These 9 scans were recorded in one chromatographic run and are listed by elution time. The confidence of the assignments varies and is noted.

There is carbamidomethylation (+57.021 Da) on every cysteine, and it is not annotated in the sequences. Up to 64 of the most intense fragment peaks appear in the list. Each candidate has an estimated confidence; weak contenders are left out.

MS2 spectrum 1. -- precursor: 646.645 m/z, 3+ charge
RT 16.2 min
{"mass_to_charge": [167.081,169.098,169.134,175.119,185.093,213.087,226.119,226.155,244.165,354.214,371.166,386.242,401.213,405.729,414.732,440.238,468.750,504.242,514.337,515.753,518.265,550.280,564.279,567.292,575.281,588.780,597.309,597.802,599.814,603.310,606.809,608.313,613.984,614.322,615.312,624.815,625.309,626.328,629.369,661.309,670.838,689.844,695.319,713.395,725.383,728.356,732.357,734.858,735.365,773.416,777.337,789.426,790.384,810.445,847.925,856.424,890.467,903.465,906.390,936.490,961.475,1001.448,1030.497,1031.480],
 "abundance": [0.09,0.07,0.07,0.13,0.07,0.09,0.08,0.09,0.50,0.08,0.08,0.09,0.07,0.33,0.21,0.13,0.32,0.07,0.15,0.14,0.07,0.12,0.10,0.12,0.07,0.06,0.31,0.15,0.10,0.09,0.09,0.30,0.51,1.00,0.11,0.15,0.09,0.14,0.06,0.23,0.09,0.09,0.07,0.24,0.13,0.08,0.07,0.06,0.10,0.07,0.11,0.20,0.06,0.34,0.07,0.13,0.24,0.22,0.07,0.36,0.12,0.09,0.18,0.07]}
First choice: KGSLKN(+0.98)GSMGS(+79.97)PVNQQPK, probability 0.90
PTMs: deamidation on N6 and phosphorylation on S11
Interpreted peaks: 169.098 b2-NH3, 226.119 int QP, 226.155 y2-H2O, 244.165 y2, 354.214 y3-H2O, 371.166 int NQQ, 386.242 b4, 405.729 y7++, 440.238 y8-H3PO4++, 468.750 y9-H3PO4++, 514.337 b5, 515.753 b11-H3PO4++, 564.279 b12-H3PO4++, 567.292 int PVNQQ, 597.309 y5-NH3, 613.984 prec-H3PO4+++, 614.322 y5, 629.369 b6, 670.838 b14-H3PO4++, 713.395 y6, 734.858 b15-H3PO4++, 735.365 b15-H3PO4++ 13C, 773.416 b8, 810.445 y7, 856.424 y17-H3PO4++, 936.490 y9-H3PO4, 961.475 b10, 1030.497 b11-H3PO4

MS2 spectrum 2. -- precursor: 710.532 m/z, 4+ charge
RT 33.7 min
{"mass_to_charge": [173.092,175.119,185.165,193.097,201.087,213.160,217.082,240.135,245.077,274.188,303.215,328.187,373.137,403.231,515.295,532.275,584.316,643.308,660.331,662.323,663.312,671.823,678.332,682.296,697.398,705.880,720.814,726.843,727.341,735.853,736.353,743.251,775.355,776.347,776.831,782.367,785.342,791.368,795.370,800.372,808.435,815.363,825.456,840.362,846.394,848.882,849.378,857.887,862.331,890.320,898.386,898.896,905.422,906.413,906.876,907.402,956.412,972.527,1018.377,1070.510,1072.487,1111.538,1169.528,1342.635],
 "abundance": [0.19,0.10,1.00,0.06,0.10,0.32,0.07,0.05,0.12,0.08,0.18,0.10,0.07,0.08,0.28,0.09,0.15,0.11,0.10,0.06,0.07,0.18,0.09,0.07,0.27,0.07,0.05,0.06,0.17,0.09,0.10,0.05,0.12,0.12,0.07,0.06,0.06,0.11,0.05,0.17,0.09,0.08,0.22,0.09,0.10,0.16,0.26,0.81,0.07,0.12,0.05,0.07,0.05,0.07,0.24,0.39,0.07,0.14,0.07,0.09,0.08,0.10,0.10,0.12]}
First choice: AEGYEKT(+79.97)DDVS(+79.97)EKTS(+79.97)LADQEEVR, probability 0.20; or AEGYEKTDDVS(+79.97)EKT(+79.97)S(+79.97)LADQEEVR, probability 0.15; or AEGYEKT(+79.97)DDVS(+79.97)EKT(+79.97)SLADQEEVR, probability 0.10; or AEGY(+79.97)EKTDDVS(+79.97)EKTS(+79.97)LADQEEVR, probability 0.10; or another sequence or form, probability 0.45
The site of the modification is ambiguous.
Interpreted peaks (best match): 173.092 a2, 175.119 y1, 201.087 b2, 274.188 y2, 403.231 y3, 532.275 y4, 643.308 y5-NH3, 660.331 y5, 775.355 y6, 846.394 y7

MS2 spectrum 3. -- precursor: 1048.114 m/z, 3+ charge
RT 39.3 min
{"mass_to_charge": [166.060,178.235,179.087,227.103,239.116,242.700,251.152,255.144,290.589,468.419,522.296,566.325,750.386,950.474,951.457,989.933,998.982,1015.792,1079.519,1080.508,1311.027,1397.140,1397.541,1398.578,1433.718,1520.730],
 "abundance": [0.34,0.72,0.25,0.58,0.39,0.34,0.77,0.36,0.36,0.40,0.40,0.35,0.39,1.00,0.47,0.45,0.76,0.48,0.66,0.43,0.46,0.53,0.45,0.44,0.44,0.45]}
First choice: LHHYDERSDGESDS(+79.97)PEKEAEFAPYPR isolated at M+1, probability 0.35; or LHHYDERS(+79.97)DGESDSPEKEAEFAPYPR isolated at M+1, probability 0.10; or LHHYDERSDGES(+79.97)DSPEKEAEFAPYPR isolated at M+1, probability 0.10; or another sequence or form, probability 0.45
The site of the modification is ambiguous.
Interpreted peaks (best match): 251.152 b2, 255.144 y2-NH3, 750.386 y6, 950.474 y8, 951.457 b7, 1079.519 y9, 1433.718 y12

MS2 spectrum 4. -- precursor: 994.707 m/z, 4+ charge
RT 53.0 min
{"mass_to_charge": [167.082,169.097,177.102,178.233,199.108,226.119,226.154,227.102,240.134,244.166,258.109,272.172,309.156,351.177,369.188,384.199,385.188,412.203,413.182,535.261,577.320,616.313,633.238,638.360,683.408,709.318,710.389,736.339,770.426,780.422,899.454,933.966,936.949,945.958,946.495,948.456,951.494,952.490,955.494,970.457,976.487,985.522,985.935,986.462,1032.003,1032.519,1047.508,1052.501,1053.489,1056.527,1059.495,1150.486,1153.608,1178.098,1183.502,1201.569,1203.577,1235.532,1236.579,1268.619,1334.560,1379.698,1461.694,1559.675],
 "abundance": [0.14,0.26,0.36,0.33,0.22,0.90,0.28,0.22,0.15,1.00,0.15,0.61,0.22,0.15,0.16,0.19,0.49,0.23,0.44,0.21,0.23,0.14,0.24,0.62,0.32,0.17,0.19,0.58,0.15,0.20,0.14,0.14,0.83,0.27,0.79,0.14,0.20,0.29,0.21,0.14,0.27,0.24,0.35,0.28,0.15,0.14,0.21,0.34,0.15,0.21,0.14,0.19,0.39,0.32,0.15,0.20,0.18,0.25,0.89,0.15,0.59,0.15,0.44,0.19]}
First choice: GNKS(+79.97)PS(+79.97)PPPDGSPAATPEIRVNHEPEPASGASPGATIPK isolated at M+1, probability 0.60; or GNKS(+79.97)PSPPPDGS(+79.97)PAATPEIRVNHEPEPASGASPGATIPK isolated at M+1, probability 0.10; or GNKS(+79.97)PSPPPDGSPAAT(+79.97)PEIRVNHEPEPASGASPGATIPK isolated at M+1, probability 0.05; or another sequence or form, probability 0.25
The site of the modification is ambiguous.
Interpreted peaks (best match): 226.154 y2-H2O, 244.166 y2, 272.172 a3, 369.188 b4-H3PO4, 577.320 y13++, 633.238 b6-H3PO4, 683.408 y7, 770.426 y8, 985.522 y11, 1059.495 b21-H3PO4++, 1153.608 y13, 1268.619 y37+++, 1379.698 y15

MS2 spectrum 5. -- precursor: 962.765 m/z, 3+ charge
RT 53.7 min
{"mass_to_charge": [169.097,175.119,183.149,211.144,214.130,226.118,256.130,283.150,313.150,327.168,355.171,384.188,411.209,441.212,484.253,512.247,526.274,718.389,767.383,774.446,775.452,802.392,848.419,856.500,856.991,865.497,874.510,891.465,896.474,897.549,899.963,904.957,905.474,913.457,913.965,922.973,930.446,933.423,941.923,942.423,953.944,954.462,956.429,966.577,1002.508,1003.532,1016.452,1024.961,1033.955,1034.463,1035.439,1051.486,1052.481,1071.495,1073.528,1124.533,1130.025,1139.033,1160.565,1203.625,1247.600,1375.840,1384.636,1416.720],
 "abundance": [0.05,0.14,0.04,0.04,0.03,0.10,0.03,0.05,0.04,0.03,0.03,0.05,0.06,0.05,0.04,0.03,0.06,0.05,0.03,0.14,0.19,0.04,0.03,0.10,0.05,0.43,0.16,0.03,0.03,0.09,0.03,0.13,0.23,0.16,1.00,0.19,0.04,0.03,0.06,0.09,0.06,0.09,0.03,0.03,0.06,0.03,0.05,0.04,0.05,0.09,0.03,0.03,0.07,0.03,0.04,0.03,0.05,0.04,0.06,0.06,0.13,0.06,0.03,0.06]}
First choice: APQSGAPLPS(+79.97)SGN(+0.98)EQHSSASIFEHVDR, probability 0.65; or APQSGAPLPS(+79.97)SGNEQ(+0.98)HSSASIFEHVDR, probability 0.25; or another sequence or form, probability 0.10
Interpreted peaks (best match): 169.097 b2, 175.119 y1, 384.188 b4, 441.212 b5, 484.253 a6, 512.247 b6, 526.274 y4, 802.392 y6, 941.923 y17-H2O++, 942.423 y17-NH3++, 1002.508 y8, 1033.955 b21-H2O++, 1034.463 b21-H2O++ 13C, 1073.528 y9, 1139.033 y21-H3PO4++, 1160.565 y10, 1247.600 y11, 1384.636 y12

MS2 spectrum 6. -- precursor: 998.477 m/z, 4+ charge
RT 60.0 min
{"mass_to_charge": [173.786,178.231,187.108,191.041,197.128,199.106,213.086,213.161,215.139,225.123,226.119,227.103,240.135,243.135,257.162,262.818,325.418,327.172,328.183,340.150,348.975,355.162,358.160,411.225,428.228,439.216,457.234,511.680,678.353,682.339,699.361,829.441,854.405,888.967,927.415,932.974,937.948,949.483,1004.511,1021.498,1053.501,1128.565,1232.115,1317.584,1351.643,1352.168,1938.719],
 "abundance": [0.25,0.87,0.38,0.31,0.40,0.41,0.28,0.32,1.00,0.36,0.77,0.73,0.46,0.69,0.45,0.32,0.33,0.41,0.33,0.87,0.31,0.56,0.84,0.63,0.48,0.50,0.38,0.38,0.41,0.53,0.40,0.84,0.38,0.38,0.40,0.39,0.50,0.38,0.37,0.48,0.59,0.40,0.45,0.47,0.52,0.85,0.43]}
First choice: EIDVLEFGESAPAASKENS(+79.97)AAPSPGRPQSASPAKEEQK isolated at M+1, probability 0.25; or EIDVLEFGESAPAAS(+79.97)KENSAAPSPGRPQSASPAKEEQK isolated at M+1, probability 0.20; or EIDVLEFGES(+79.97)APAASKENSAAPSPGRPQSASPAKEEQK isolated at M+1, probability 0.05; or EIDVLEFGESAPAASKENSAAPS(+79.97)PGRPQSASPAKEEQK isolated at M+1, probability 0.05; or another sequence or form, probability 0.45
The site of the modification is ambiguous.
Interpreted peaks (best match): 215.139 a2, 225.123 b2-H2O, 240.135 int APA, 243.135 b2, 257.162 y2-H2O, 340.150 b3-H2O, 358.160 b3, 439.216 b4-H2O, 457.234 b4, 699.361 b6, 829.441 y7, 854.405 y24+++, 932.974 y18++, 1232.115 y24-H3PO4++

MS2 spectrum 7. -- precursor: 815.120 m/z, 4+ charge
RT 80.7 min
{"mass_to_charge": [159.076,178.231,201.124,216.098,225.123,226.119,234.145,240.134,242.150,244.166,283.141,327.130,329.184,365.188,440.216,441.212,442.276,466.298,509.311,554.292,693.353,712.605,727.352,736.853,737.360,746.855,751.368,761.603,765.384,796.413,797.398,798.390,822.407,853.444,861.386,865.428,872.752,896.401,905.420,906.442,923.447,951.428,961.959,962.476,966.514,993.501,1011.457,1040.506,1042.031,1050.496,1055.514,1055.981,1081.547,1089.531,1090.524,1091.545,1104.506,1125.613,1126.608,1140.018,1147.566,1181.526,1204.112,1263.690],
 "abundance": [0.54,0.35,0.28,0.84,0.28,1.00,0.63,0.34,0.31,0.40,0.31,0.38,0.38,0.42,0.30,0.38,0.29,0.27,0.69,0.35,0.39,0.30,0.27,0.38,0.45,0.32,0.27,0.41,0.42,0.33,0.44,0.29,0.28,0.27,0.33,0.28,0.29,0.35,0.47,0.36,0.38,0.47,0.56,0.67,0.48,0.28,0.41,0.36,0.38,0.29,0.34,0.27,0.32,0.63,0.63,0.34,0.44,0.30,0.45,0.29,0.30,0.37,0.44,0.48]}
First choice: SAGPQS(+79.97)QLLASVIAEKSRS(+79.97)PS(+79.97)TESQLMSK, probability 0.20; or SAGPQSQLLAS(+79.97)VIAEKSRS(+79.97)PS(+79.97)TESQLMSK, probability 0.15; or SAGPQS(+79.97)QLLAS(+79.97)VIAEKSRSPS(+79.97)TESQLMSK, probability 0.10; or SAGPQS(+79.97)QLLAS(+79.97)VIAEKSRS(+79.97)PSTESQLMSK, probability 0.10; or another sequence or form, probability 0.45
The site of the modification is ambiguous.
Interpreted peaks (best match): 159.076 b2, 216.098 b3, 226.119 int AGP, 234.145 y2, 283.141 int GPQ, 329.184 int AEK, 365.188 y3, 441.212 b5, 693.353 y6, 751.368 b8-H3PO4, 822.407 y7, 865.428 b17-H2O++, 923.447 y8, 1089.531 y10-H3PO4, 1104.506 y19-NH3++, 1140.018 y20-NH3++

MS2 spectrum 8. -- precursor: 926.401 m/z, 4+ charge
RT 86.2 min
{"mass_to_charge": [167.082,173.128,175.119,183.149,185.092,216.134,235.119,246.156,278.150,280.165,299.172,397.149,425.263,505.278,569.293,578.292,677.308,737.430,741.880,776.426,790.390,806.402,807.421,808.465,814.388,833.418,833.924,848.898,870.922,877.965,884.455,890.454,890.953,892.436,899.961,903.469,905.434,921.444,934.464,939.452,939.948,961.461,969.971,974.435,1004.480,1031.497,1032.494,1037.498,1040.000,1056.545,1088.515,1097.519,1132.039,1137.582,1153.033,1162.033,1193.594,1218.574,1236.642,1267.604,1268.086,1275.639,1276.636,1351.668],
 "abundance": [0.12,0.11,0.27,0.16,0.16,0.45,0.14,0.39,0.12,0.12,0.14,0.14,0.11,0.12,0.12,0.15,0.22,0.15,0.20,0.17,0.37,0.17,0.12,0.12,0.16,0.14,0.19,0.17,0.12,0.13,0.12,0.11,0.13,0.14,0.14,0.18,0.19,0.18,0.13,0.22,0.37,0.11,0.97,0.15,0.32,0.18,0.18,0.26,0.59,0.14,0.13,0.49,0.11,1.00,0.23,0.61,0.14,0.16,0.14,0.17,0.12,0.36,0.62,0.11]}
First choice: SKT(+79.97)PPSNLS(+79.97)PIEDAS(+79.97)PTEELRQAAEMEELHR, probability 0.75; or SKT(+79.97)PPS(+79.97)NLSPIEDAS(+79.97)PTEELRQAAEMEELHR, probability 0.15; or S(+79.97)KTPPSNLS(+79.97)PIEDAS(+79.97)PTEELRQAAEMEELHR, probability 0.05
The site of the modification is ambiguous.
Interpreted peaks (best match): 175.119 y1, 216.134 b2, 299.172 b3-H3PO4, 397.149 b3, 425.263 y3, 741.880 y12++, 806.402 y13++, 814.388 y6, 870.922 y14++, 921.444 y15++, 961.461 y16-NH3++, 969.971 y16++, 974.435 b9-H3PO4, 1004.480 y17-H3PO4++, 1040.000 y18-H3PO4++, 1097.519 y19-H3PO4++, 1162.033 y20-H3PO4++, 1218.574 y21-H3PO4++, 1351.668 y11-H2O

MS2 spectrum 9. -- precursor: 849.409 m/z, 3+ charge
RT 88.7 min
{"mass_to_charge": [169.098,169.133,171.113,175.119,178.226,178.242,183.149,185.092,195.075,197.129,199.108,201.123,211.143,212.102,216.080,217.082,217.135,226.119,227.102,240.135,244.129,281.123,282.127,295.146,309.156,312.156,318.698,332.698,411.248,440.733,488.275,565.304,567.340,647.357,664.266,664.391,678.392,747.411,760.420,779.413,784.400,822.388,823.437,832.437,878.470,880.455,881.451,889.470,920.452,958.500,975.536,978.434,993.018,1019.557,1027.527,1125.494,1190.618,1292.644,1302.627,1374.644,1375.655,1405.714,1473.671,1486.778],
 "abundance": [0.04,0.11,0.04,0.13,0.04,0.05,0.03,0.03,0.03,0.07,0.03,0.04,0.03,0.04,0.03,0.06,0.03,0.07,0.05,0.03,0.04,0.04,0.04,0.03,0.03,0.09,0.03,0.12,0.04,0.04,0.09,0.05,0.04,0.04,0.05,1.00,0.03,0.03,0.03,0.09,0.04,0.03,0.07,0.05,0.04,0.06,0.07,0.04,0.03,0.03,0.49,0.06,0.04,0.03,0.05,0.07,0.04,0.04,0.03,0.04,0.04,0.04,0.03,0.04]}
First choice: S(+79.97)PNKGVLSDFMTDVPVDPGVVHR, probability 0.85; or SPNKGVLS(+79.97)DFMTDVPVDPGVVHR, probability 0.15
The site of the modification is ambiguous.
PTMs: phosphorylation on S1
Specificity: one end was not made by the enzyme
Interpreted peaks (best match): 169.133 int VP-CO, 175.119 y1, 197.129 int VP, 201.123 int LS, 212.102 int PN, 217.082 int TD, 281.123 b3-H3PO4, 295.146 y2-NH3, 312.156 int DVP, 332.698 y6++, 411.248 y3, 440.733 b9-H3PO4++, 488.275 y9++, 565.304 b6-H3PO4, 567.340 y5, 647.357 y6-NH3, 664.391 y6, 678.392 b7-H3PO4, 779.413 y7, 878.470 y8, 880.455 b9-H3PO4, 881.451 b9-H3PO4 13C, 958.500 y9-NH3, 975.536 y9, 978.434 b9, 1027.527 b10-H3PO4, 1125.494 b10, 1374.644 b13-H3PO4, 1375.655 b13-H3PO4 13C

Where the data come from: The biological source of the sample is Mus musculus. Sample details: strain: C57; material: sensorimotor cortex homogenate; treatment: alpha-synuclein preformed fibrils; time: 3 months post-injection; extract: phosphopeptide enrichment (PolyMAC). Proteins were digested with trypsin. The instrument was Orbitrap Fusion Lumos, and the fragmentation method was HCD.